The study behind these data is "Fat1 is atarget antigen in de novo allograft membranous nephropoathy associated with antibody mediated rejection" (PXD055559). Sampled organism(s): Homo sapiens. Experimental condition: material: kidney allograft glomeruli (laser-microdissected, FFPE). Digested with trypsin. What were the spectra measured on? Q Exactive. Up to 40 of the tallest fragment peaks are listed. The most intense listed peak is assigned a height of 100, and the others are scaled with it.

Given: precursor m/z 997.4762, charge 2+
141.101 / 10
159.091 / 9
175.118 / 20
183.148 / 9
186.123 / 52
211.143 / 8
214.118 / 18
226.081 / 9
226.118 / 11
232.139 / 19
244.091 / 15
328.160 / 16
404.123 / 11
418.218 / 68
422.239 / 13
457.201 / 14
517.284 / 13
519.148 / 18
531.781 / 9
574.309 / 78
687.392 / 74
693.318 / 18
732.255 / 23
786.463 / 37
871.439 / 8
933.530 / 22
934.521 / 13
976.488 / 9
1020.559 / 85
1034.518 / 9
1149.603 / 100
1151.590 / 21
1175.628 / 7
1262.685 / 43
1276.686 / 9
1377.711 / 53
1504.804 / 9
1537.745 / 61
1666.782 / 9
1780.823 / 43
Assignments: 175.12: y1, 232.14: y2, 418.22: y3, 517.28: y4, 574.31: y5, 687.39: y6, 786.46: y7, 933.53: y8, 1020.56: y9, 1149.60: y10, 1262.69: y11, 1377.71: y12, 1537.75: y13, 1666.78: y14, 1780.82: y15, 214.12: b2, 328.16: b3, 457.20: b4, 732.26: b6, 186.12: a2, 226.08: internal-NE-H2O, 244.09: internal-NE, 404.12: internal-NEC[+57.0215], 519.15: internal-NEC[+57.0215]D, 159.09: imm(W)
Potential peptides:
1. [+57.0215]-GVNEC[+57.0215]DIESFVLGVWGR (0.65)
2. another sequence or form (0.35)